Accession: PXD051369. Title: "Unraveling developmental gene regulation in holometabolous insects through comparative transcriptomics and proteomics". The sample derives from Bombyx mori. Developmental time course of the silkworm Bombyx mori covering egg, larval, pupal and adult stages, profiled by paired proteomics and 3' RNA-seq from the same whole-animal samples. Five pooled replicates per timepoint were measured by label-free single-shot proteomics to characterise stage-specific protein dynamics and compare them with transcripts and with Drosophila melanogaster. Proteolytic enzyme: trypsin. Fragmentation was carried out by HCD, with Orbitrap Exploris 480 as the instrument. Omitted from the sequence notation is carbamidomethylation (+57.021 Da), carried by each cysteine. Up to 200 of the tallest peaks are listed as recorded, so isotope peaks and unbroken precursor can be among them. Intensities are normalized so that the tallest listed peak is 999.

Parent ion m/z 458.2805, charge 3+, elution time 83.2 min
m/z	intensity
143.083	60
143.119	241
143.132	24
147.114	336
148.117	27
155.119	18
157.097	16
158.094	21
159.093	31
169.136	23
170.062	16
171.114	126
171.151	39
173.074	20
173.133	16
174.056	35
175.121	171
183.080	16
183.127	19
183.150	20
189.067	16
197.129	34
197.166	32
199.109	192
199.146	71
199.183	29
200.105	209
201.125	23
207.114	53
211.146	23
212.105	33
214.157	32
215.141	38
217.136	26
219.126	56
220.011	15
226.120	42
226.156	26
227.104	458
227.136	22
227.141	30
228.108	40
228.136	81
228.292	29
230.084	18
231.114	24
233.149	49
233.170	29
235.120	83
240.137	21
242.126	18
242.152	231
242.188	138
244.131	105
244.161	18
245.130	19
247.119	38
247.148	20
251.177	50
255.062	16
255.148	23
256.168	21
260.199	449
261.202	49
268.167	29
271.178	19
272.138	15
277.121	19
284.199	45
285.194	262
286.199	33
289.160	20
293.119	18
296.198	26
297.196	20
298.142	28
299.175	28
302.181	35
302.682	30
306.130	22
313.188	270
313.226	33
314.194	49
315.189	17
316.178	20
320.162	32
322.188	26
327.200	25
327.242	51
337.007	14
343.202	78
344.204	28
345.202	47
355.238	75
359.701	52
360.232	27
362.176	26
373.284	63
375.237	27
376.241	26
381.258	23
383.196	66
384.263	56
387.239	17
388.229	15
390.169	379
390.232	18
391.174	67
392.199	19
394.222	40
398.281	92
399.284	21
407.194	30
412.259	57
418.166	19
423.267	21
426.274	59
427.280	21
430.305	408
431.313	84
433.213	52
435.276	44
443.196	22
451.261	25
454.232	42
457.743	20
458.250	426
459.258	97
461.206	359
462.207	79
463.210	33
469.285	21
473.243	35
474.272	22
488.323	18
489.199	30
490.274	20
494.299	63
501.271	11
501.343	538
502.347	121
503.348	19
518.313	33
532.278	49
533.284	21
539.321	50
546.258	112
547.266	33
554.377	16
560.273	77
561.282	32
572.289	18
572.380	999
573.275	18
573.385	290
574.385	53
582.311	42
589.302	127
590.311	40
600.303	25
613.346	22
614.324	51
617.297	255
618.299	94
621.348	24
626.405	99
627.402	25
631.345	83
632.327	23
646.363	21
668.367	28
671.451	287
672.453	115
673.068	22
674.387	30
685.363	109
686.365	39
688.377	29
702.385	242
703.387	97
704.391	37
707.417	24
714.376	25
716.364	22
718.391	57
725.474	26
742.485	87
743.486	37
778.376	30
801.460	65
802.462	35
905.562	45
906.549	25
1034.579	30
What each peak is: 572.380 = y6+, 501.343 = y5+, 260.199 = y2+, 430.305 = y4+, 390.169 = int. PEY, 461.206 = int. PEYA, 147.114 = y1+, 573.385 = y6+ iso1, 671.451 = y7+, 313.188 = int. AVAA, 702.385 = b6+, 242.152 = int. AVA, 200.105 = int. AAG, 242.188 = b2+, 502.347 = y5+ iso1, 672.453 = y7+ iso1, 685.363 = b6-NH3+, 703.387 = b6+ iso1, 742.485 = y8+, 431.313 = y4+ iso1, 631.345 = b5+, 462.207 = int. PEYA iso1, 560.273 = int. PEYAV, 355.238 = int. AGLL, 391.174 = int. PEY iso1, 801.460 = b7+, 373.284 = y3+, 574.385 = y6+ iso2, 614.324 = b5-NH3+, 251.177 = y5++, 314.194 = int. AVAA iso1, 261.202 = y2+ iso1, 284.199 = int. GLL, 686.365 = b6-NH3+ iso1, 704.391 = b6+ iso2, 743.486 = y8+ iso1, 802.462 = b7+ iso1, 463.210 = int. PEYA iso2, 561.282 = int. PEYAV iso1, 674.387 = a6+, 299.175 = int. VAAG, 148.117 = y1+ iso1, 451.261 = b4-NH3+, 316.178 = b5++, 503.348 = y5+ iso2
Candidate sequences:
1. LKPEYAVAAGLLK | 99%
Modifications: none; Molecular formula: C65H109N15O17; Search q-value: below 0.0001; Precursor neutral mass: 1371.820 Da